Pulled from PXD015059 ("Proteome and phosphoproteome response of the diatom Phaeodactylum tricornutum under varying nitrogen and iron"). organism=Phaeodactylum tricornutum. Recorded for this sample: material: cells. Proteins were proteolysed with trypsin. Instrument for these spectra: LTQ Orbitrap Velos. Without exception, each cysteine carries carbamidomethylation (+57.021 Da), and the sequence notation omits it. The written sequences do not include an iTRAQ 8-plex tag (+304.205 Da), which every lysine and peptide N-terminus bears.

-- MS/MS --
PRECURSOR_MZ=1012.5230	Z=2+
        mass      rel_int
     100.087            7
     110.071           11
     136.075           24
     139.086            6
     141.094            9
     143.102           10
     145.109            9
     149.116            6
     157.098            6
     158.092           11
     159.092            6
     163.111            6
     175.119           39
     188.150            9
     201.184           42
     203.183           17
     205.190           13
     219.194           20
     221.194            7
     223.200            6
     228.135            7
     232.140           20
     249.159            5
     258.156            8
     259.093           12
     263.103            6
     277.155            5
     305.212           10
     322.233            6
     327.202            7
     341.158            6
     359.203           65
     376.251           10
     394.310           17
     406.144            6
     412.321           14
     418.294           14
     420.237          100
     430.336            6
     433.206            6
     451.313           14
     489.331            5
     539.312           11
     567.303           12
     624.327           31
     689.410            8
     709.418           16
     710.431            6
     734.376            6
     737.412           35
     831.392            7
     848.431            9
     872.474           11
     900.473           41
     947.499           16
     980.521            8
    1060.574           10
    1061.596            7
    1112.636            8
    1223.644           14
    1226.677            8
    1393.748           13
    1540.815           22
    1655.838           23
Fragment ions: 175.119 [y1+], 420.237 [b1+], 567.303 [b2+], 624.327 [b3+], 737.412 [b4+], 900.473 [b5+], 1112.636 [b7+], 1226.677 [b8+], 158.092 [y1-NH3+], 258.156 [y2-CH4SO+], 359.203 [y3-CH4SO+], 734.376 [y6-CH4SO+], 1060.574 [y9-CH4SO+], 1223.644 [y10-CH4SO+], 1393.748 [y12-CH4SO+], 1540.815 [y13-CH4SO+], 539.312 [a2+], 709.418 [a4+], 872.474 [a5+], 980.521 [precursor-CH4SO++], 327.202 [int(IVN)], 136.075 [imm Y], 305.212 [whole tag]
Proposed peptides:
  DFGLYIVNLFDTM[Oxidation]R	99%
Elemental formula: C86[13C]7H142N21[15N]O26S; Monoisotopic mass: 2023.0392 Da; Intensity explained: 55%; Protein match: 3'-5' exonuclease domain-containing protein (PTTT1_LOCUS22787, A0A8J9X2F7); Observed mass: 2023.031 Da; Order taken from the database: I6-V7, L9-M13